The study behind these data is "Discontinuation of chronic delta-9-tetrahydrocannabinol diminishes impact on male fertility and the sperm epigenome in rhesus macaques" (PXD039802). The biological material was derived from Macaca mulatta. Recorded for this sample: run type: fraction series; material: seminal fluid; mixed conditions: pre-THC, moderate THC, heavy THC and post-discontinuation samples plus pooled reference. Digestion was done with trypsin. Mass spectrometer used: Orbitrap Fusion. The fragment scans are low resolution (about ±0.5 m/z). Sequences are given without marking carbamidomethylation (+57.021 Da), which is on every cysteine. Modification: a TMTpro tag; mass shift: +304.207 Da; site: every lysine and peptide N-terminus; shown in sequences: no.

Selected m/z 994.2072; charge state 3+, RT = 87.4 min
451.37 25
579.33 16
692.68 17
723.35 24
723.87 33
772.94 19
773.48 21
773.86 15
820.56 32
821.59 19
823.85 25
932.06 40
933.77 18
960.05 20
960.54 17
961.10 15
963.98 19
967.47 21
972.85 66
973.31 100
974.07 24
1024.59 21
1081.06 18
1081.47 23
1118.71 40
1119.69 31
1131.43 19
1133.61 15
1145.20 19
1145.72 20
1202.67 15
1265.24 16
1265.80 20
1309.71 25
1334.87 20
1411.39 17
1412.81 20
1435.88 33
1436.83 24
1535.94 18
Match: SN(+0.98)TVM(+15.99)NELVHVTSEGAGLQLQK (tentative); alternatively SNTVM(+15.99)N(+0.98)ELVHVTSEGAGLQLQK (speculative)
The peaks do not settle the modification site.
Precursor neutral mass: 2979.600 Da
Peak assignments (first sequence): 451.37: y_1 | 579.33: y_2 | 820.56: y_4 | 1118.71: y_8 | 1334.87: y_10 | 1435.88: y_11 | 1309.71: b_9 | 723.87: b_10²⁺ | 773.48: b_11²⁺ | 823.85: b_12²⁺ | 932.06: b_14²⁺ | 960.54: b_15²⁺ | 1024.59: b_17²⁺ | 1081.47: b_18²⁺ | 1145.20: b_19²⁺ | 1265.80: b_21²⁺ | 933.77: y_5 or y_15-H2O²⁺ | 821.59: y_4+i | 1119.69: y_8+i | 1436.83: y_11+i